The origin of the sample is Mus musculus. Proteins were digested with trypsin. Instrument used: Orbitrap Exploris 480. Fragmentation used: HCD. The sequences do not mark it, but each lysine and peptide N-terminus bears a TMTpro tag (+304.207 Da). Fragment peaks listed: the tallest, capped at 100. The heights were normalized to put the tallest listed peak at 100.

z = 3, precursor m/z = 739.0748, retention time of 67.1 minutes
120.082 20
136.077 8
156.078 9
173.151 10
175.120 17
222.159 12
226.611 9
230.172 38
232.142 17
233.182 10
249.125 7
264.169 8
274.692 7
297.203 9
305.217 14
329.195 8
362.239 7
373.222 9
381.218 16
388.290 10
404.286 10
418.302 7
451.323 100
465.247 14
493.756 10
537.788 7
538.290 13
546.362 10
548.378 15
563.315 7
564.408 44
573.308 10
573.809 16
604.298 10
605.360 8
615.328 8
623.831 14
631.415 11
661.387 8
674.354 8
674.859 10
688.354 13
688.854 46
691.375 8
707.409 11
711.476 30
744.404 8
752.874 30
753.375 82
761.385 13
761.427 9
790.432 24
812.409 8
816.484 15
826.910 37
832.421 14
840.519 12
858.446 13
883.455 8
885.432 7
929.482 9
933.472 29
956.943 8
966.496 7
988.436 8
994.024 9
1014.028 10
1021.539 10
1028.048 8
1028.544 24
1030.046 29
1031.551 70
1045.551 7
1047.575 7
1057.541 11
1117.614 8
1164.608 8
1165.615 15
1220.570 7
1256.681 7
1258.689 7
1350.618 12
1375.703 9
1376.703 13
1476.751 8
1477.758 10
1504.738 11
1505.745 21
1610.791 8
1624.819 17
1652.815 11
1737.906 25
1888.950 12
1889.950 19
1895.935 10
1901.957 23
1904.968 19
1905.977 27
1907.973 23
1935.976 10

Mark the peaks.
451.323 is y1 +K | 564.408 is y2 +I | 711.476 is y3 +F | 840.519 is y4 +E | 362.239 is b1 +G | 761.427 is b4 +QRD | 381.218 is b4^2 | 537.788 is b8^2 | 573.308 is b9^2 +A | 623.831 is b10^2 +T | 1375.703 is b11 +E | 688.354 is b11^2 | 1504.738 is b12 +E | 752.874 is b12^2 | 744.404 is b4-NH3 | 858.446 is b5-NH3 | 929.482 is b6-NH3 | 465.247 is b6-NH3^2 | 493.756 is b7-NH3^2 | 1057.541 is b8-NH3 | 1476.751 is a12 | 120.082 is imm F | 305.217 is cleaved tag | 1376.703 is b11 M+1 | 1477.758 is a12 M+1

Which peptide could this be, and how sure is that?
GQRDNAGAATEEFIK
Confidence in the match: firm, 99%

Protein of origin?
Fructose-bisphosphate aldolase C (Aldoc, P05063), residues 316 to 330.